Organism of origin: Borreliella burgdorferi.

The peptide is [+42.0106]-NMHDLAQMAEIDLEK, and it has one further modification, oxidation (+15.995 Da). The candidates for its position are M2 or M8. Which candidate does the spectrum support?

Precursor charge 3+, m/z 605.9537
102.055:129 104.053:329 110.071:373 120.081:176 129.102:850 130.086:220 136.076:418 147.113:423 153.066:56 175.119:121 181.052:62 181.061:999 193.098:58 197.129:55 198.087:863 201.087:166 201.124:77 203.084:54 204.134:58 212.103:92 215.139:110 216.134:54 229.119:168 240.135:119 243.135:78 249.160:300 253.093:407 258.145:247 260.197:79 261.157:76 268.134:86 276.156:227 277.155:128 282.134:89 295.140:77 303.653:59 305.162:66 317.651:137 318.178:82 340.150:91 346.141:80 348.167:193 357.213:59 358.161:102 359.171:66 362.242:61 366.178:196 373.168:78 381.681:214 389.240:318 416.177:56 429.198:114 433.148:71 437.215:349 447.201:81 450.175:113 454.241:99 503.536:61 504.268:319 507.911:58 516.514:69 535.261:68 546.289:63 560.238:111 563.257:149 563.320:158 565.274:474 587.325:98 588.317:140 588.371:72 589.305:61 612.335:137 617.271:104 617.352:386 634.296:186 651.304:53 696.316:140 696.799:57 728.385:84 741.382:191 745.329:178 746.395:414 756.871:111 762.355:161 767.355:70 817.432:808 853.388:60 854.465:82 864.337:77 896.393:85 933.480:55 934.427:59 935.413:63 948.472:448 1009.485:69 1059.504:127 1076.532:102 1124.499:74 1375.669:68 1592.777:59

The modification is placed on M2, which gives [+42.0106]-NM[+15.9949]HDLAQMAEIDLEK. The observation of y13++ at 756.871, y8 at 948.472 and y9 at 1076.532 is consistent with M2 and inconsistent with M8.

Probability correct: 90%
Identified fragments: 102.055 (immonium E) | 104.053 (immonium M) | 110.071 (immonium H) | 129.102 (y1-H2O) | 130.086 (y1-NH3) | 147.113 (y1) | 258.145 (y2-H2O) | 276.156 (y2) | 340.150 (internal EID-H2O) | 358.161 (internal EID) | 366.178 (internal HDL) | 389.240 (y3) | 429.198 (internal AEID) | 437.215 (internal HDLA) | 504.268 (y4) | 617.352 (y5) | 728.385 (y6-H2O) | 746.395 (y6) | 756.871 (y13++) | 817.432 (y7) | 935.413 (b8-CH4SO) | 948.472 (y8) | 1059.504 (y9-NH3) | 1076.532 (y9) | 1375.669 (y12)